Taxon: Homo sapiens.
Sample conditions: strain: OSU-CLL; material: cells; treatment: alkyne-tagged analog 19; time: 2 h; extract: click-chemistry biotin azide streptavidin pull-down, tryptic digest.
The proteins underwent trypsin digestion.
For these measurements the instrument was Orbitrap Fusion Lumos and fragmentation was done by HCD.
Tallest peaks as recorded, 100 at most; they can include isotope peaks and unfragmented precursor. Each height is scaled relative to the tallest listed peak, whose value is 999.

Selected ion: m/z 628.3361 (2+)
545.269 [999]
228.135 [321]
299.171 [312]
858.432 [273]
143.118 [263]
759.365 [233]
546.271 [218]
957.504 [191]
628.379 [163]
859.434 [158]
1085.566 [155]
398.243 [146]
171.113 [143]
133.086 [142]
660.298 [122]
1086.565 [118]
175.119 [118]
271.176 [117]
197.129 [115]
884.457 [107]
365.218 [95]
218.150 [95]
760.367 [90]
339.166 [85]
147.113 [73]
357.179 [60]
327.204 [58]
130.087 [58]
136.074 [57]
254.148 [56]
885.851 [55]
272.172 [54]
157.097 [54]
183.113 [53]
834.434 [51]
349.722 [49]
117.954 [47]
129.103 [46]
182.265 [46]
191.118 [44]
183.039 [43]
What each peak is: 175.119 = y1, 545.269 = y5, 660.298 = y6, 759.365 = y7, 858.432 = y8, 957.504 = y9, 1085.566 = y11, 171.113 = b2, 228.135 = b3, 299.171 = b4, 398.243 = b5, 143.118 = a2, 271.176 = a4, 129.103 = internal VG-CO, 157.097 = internal VG, 327.204 = internal VGAV, 546.271 = y5 isotope, 760.367 = y7 isotope, 859.434 = y8 isotope, 1086.565 = y11 isotope
Leading candidate: AVGAVVVDPASDR - 0.99
Molecular formula: C53H90N16O19
Calculated monoisotopic mass: 1254.6568 Da
Matched intensity: 73%
Cleavages seen: 8 of 12
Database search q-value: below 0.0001
Protein match: Probable inactive tRNA-specific adenosine deaminase-like protein 3 (ADAT3, Q96EY9)
Protein positions: 194-206
Observed mass: 1254.658 Da